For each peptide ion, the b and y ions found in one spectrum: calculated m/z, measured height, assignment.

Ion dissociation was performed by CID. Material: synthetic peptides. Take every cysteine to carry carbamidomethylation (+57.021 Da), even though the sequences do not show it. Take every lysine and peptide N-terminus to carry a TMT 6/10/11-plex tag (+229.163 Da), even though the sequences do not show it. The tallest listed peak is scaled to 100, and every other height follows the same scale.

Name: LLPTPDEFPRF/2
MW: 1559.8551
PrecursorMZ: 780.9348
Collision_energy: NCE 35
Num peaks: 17
343.254 42 b1+
419.240 7 y3+
456.338 57 b2+
553.391 1 b3+
566.309 34 y4+
609.811 1 y10++
654.439 10 b4+
695.351 85 y5+
698.395 13 b10++
810.378 1 y6+
866.518 70 b6+
907.431 10 y7+
995.561 26 b7+
1008.479 3 y8+
1105.531 100 y9+
1142.630 14 b8+
1218.615 27 y10+

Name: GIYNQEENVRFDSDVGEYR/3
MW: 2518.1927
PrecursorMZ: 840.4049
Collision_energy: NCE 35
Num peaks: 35
287.192 2 b1+
338.182 20 y2+
400.276 5 b2+
467.225 1 y3+
524.246 3 y4+
563.339 5 b3+
622.289 1 y10++
623.315 51 y5+
671.823 2 y11++
677.382 5 b4+
716.873 5 b10++
728.844 11 y12++
738.342 2 y6+
790.407 7 b11++
793.366 14 y13++
805.441 7 b5+
825.374 17 y7+
847.920 26 b12++
857.887 2 y14++
891.436 2 b13++
921.916 1 y15++
934.483 10 b6+
940.401 11 y8+
948.950 100 b14++
978.938 3 y16++
998.484 6 b15++
1026.995 8 b16++
1060.469 7 y17++
1063.526 8 b7+
1087.469 6 y9+
1091.516 67 b17++
1117.011 2 y18++
1173.048 7 b18++
1177.569 3 b8+
1276.637 2 b9+

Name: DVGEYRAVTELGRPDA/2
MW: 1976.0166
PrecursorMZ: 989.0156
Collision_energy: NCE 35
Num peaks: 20
345.197 2 b1+
444.266 2 b2+
628.341 7 y6+
630.330 6 b4+
674.354 7 y12++
675.349 2 b10++
731.891 2 b11++
757.384 1 y7+
760.401 1 b12++
816.921 91 y15++
838.452 13 b13++
858.432 3 y8+
886.978 2 b14++
944.492 100 b15++
949.494 3 b6+
957.500 7 y9+
1028.537 3 y10+
1347.702 2 y12+
1349.690 6 b10+
1519.795 1 b12+

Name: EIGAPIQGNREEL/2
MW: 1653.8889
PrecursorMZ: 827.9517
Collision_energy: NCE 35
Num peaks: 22
359.213 48 b1+
472.297 33 b2+
528.278 4 y9++
529.318 51 b3+
546.288 4 y4+
600.355 76 b4+
633.362 28 b10++
648.849 1 y12++
660.331 3 y5+
697.408 33 b5+
717.353 18 y6+
762.404 100 b12++
810.492 30 b6+
845.411 10 y7+
938.551 24 b7+
958.495 4 y8+
995.572 4 b8+
1055.548 94 y9+
1109.615 10 b9+
1126.585 18 y10+
1183.607 76 y11+
1296.691 43 y12+

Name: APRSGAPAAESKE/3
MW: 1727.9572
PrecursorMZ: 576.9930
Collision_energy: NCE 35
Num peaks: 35
253.163 1 y2++
277.684 11 b3++
301.207 29 b1+
321.200 7 b4++
349.711 10 b5++
385.230 24 b6++
396.719 4 y5++
398.260 4 b2+
433.756 13 b7++
469.274 37 b8++
480.764 40 y7++
505.318 76 y2+
544.793 27 y9++
554.361 13 b3+
569.314 73 b10++
592.350 100 y3+
612.830 17 b11++
641.393 1 b4+
666.359 2 y11++
698.415 5 b5+
714.886 77 y12++
721.393 63 y4+
769.452 23 b6+
791.459 11 b12++
792.430 65 y5+
863.467 24 y6+
866.505 2 b7+
937.542 9 b8+
960.520 34 y7+
1008.579 9 b9+
1031.557 2 y8+
1088.578 4 y9+
1137.621 5 b10+
1175.611 5 y10+
1224.653 2 b11+